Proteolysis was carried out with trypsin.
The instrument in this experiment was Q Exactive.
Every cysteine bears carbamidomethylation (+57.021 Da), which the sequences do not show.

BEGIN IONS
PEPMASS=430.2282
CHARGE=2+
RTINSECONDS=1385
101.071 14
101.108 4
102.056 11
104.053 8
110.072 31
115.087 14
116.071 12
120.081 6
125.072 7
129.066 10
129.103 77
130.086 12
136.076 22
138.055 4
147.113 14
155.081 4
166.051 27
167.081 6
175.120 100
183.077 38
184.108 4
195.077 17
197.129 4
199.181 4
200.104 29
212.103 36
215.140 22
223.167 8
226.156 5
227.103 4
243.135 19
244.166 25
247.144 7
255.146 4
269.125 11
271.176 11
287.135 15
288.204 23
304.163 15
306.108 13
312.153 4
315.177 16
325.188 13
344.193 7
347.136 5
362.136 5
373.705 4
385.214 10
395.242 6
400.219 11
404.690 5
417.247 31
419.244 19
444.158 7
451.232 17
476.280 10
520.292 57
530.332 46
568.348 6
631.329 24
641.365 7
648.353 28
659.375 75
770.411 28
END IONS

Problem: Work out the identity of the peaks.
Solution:
- y1, 175.120
- y2, 288.204
- y3, 419.244
- y4, 520.292
- y5, 648.353
- b2, 212.103
- y2-NH3, 271.176
- y5-NH3, 631.329
- b2-NH3, 195.077
- a2, 184.108
- imm(Q), 101.071
- imm(M), 104.053

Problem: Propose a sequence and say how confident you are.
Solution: NPQTMIR
Confidence: near certain
Lower-ranked matches: nothing close